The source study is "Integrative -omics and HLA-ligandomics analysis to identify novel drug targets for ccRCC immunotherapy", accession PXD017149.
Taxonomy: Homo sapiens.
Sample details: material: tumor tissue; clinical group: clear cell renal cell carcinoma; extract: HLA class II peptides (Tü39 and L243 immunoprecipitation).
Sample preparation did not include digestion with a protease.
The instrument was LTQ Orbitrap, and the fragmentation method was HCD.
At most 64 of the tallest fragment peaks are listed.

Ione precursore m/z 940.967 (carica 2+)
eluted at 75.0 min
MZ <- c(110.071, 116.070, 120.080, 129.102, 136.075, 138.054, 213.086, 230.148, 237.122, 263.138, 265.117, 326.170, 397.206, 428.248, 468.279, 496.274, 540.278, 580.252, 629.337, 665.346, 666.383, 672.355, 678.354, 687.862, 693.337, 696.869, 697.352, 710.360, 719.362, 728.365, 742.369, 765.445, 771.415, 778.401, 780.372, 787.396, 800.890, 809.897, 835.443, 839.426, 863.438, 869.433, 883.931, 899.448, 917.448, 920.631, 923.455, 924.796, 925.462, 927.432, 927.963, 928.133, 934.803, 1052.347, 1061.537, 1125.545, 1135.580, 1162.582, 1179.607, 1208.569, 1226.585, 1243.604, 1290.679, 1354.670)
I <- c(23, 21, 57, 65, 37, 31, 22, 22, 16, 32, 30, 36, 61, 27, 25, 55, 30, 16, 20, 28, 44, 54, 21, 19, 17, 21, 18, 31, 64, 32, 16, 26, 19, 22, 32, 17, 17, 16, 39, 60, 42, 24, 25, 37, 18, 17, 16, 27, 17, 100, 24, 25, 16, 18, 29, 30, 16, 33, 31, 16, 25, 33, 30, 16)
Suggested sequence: ERM[Oxidation]FLSFPTTKTYFP
Certainty: high, 99%
Modifications: oxidation on M3
Matched intensity: 43%
Cleavages seen: 10 of 14
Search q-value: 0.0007
Order taken from the database: E1-F4, P8-T9
What each peak is: {"y1+": 116.070, "y2+": 263.138, "b4+": 580.252, "b5+": 693.337, "b6+": 780.372, "b7+": 927.432, "b9+": 1125.545, "b10+": 1226.585, "b11+": 1354.670, "b12++": 728.365, "b13++": 809.897, "y7-H2O+": 839.426, "b5-CH4SO+": 629.337, "b7-CH4SO+": 863.438, "b9-CH4SO+": 1061.537, "b10-CH4SO+": 1162.582, "b10-H2O+": 1208.569, "b11-CH4SO+": 1290.679, "b12-H2O++": 719.362, "b13-H2O++": 800.890, "a5+": 665.346, "int. PTTK": 428.248, "int. KTYF": 540.278, "imm. F": 120.080, "imm. Y": 136.075}